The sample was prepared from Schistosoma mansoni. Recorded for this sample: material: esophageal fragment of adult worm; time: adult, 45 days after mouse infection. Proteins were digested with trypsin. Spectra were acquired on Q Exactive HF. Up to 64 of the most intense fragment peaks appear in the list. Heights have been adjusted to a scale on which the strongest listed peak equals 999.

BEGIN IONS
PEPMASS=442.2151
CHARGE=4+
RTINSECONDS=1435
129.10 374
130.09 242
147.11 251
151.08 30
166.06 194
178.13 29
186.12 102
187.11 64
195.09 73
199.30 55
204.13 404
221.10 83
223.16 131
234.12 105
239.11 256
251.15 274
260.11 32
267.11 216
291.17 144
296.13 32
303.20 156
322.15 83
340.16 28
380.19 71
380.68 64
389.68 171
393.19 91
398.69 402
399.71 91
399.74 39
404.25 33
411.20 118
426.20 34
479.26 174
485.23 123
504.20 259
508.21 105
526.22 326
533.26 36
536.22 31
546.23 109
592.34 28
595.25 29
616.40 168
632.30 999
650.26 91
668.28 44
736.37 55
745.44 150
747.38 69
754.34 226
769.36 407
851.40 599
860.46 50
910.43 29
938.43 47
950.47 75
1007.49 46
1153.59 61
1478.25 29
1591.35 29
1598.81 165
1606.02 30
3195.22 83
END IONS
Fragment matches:
147.11  y(1) +K
204.13  y(2) +G
303.20  y(3) +V
533.26  y(5) +DD
1153.59  y(11)
239.11  b(2) +HT
340.16  b(3) +T
411.20  b(4) +A
526.22  b(5) +D
130.09  y(1)-NH3
186.12  y(2)-H2O
187.11  y(2)-NH3
221.10  b(2)-H2O
322.15  b(3)-H2O
393.19  b(4)-H2O
508.21  b(5)-H2O
595.25  b(6)-H2O
Likeliest peptide: HTTADSPGRPNVDDVGK
Chance of being right: 99%
Calculated monoisotopic mass: 1764.8391 Da
Precursor mass error: -4.4 ppm
Intensity explained: 27%
Backbone bonds with an ion: 9 of 16
Neutral mass: 1764.831 Da
Order taken from the database: H1-T2, P7-V12
Probably co-isolated: HELVISGK (2+), giving b(2) 267.11, y(3) 291.17, b(3) 380.19, y(4) 404.25, b(4) 479.26, b(5) 592.34, y(6) 616.40, y(7) 745.44